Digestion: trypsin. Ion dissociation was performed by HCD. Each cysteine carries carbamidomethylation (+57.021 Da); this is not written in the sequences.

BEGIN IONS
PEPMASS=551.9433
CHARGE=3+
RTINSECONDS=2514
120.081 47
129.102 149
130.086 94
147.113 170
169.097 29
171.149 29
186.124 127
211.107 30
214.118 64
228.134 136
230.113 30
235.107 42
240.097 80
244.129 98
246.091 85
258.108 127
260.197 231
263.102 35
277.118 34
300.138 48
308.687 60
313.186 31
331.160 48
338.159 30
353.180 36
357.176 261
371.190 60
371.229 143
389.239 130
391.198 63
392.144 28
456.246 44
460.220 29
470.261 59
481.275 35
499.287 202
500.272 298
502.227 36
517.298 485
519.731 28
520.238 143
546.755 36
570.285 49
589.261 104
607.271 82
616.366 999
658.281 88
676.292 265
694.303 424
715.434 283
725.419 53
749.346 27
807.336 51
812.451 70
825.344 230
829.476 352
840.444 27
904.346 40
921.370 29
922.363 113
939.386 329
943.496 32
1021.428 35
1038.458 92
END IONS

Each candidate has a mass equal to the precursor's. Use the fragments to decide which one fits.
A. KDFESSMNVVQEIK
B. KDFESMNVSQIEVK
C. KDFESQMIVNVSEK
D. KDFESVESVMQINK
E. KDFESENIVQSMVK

A
Matched fragment ions of the b and y series: 17 for A, 9 for B, 5 for C, 5 for D and 5 for E.

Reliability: 99%
Peak assignments:
F immonium: 120.081
y1-H2O: 129.102
y1-NH3: 130.086
y1: 147.113
internal NV-CO: 186.124
internal NV: 214.118
internal VQ: 228.134
internal QE-CO: 230.113
internal DF-CO: 235.107
internal QE-H2O: 240.097
b2: 244.129
internal MN: 246.091
internal QE: 258.108
y2: 260.197
internal DF: 263.102
internal FE: 277.118
y5^2: 308.687
internal NVV: 313.186
internal QEI-H2O: 353.180
internal VQE: 357.176
internal QEI: 371.190
y3-H2O: 371.229
y3: 389.239
b3: 391.198
internal DFE: 392.144
internal VVQE: 456.246
internal VQEI: 470.261
y4-H2O: 499.287
y4-NH3: 500.272
b4-H2O: 502.227
y4: 517.298
b9^2: 519.731
b4: 520.238
b5-H2O: 589.261
b5: 607.271
y5: 616.366
b6-H2O: 676.292
b6: 694.303
y6: 715.434
b7-H2O: 807.336
y7-NH3: 812.451
b7: 825.344
y7: 829.476
b8-H2O: 921.370
b8-NH3: 922.363
b8: 939.386
y8-NH3: 943.496
b9-NH3: 1021.428
b9: 1038.458